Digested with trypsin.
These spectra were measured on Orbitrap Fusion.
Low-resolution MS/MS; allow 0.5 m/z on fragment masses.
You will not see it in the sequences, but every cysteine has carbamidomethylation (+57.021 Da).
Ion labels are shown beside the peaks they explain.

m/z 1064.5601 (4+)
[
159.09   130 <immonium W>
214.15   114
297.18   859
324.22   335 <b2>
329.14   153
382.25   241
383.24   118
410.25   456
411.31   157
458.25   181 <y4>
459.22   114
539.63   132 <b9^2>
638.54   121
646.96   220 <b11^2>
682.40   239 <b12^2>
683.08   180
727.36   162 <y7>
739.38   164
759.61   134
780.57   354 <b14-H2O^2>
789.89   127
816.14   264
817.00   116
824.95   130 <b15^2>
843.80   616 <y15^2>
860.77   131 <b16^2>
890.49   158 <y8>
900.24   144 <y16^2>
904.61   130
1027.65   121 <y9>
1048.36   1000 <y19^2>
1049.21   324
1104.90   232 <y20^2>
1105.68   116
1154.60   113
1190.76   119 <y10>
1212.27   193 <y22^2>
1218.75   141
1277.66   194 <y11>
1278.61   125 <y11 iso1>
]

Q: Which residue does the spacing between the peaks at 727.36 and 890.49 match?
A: They sit 163.13 apart, and that matches tyrosine (Y) (residue mass 163.06).

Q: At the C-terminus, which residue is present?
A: R (arginine).

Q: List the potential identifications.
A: WHPEVTAEQVDALTAALSQLPAQIPVLVSYHYGPDLGLR
ID confidence: 99%
Lower-ranked matches: n/a